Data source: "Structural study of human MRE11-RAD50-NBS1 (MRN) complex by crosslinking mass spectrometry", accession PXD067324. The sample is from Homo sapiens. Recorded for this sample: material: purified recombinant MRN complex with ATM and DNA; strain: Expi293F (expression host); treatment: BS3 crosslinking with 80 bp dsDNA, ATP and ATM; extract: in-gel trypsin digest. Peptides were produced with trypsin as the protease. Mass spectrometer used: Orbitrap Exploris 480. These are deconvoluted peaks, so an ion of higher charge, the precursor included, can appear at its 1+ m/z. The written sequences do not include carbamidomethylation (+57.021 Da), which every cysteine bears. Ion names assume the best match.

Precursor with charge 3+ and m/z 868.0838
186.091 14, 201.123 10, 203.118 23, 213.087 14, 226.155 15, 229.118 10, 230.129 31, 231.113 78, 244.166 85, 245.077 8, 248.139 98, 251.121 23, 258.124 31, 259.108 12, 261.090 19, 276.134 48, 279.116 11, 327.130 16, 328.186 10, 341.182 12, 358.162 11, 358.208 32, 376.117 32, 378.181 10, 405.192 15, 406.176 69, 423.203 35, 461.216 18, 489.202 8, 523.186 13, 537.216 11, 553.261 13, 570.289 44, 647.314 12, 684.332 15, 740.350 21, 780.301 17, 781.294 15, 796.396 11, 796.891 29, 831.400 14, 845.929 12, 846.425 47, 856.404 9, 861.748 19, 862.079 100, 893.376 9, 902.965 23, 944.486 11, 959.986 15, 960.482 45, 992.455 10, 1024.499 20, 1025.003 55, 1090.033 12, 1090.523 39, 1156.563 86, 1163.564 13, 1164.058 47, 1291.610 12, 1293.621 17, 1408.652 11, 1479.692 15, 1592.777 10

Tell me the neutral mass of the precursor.
First m/z − 1.00728, then × 3: 2601.230 Da.

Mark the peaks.
ion	m/z
y2	244.166
y3	358.208
y5	570.289
y6	684.332
y7	831.400
y8	944.486
y10	1156.563
y11	1293.621
y11++	647.314
y12	1408.652
y13	1479.692
y13++	740.350
y14	1592.777
y14++	796.891
y15++	846.425
y16++	902.965
y17++	960.482
y18++	1025.003
y19++	1090.523
y20++	1164.058
b2	276.134
b3	423.203
y2-H2O	226.155
y3-NH3	341.182
y5-NH3	553.261
b2-H2O	258.124
b2-NH3	259.108
b3-H2O	405.192
b3-NH3	406.176
b4-NH3	537.216
b6-H2O	780.301
b6-NH3	781.294
b8-H2O	992.455
b11-H2O	1291.610
a2	248.139
parent-H2O+++	862.079
internal-DI-CO	201.123
internal-PD	213.087
internal-DI	229.118
internal-ED	245.077
internal-FM-CO	251.121
internal-ME	261.090
internal-FM	279.116
internal-NPD	327.130
internal-DIV	328.186
internal-EDI	358.162
internal-MED	376.117
internal-MEDI	489.202
internal-FMED	523.186

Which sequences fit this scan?
  QFFMEDIVLAN[Deamidated]HPDIFNPDNPK	near certain